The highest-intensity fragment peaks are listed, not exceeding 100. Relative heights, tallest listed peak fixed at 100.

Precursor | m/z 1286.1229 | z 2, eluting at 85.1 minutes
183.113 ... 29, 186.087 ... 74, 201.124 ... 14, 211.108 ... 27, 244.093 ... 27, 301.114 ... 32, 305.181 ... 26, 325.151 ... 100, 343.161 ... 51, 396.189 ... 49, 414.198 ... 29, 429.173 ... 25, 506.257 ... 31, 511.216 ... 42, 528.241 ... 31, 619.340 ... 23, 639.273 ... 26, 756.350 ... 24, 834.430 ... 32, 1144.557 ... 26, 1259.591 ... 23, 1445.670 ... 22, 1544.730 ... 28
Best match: EVNADQVATVVWDYFSQLSNSAK [0.99]
Calculated monoisotopic mass: 2570.2289 Da
Precursor mass error: +0.9 ppm
Bond coverage: 11 of 22
From protein: Apolipoprotein A-IV (APOA4, F6RZ27)
Protein positions: 21-43
Organism: Equus caballus
Order taken from the database: E1-N3, D5-V7, A8-V10, Y14-F15, S16-Q17, S19-N20, S21-K23
What each peak is: {"b3-H2O": 325.15, "internal-NA": 186.09, "b3": 343.16, "b4-H2O": 396.19, "b5-H2O": 511.22, "y8": 834.43, "internal-NAD": 301.11, "y5": 506.26, "b4": 414.20, "y13": 1544.73, "internal-DQ": 244.09, "b2-H2O": 211.11, "y10": 1144.56, "b6-H2O": 639.27, "y3": 305.18, "internal-NADQ": 429.17, "b7": 756.35, "y6": 619.34, "y11": 1259.59, "y12": 1445.67, "a2": 201.12}

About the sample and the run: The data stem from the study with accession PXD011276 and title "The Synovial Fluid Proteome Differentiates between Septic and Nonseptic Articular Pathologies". The sample was obtained from Equus caballus. Experimental condition: material: synovial fluid; health: osteochondrosis; extract: ProteoMiner low-abundance protein enrichment, on-bead tryptic digest. Digestion protease: trypsin. Instrument: Q Exactive.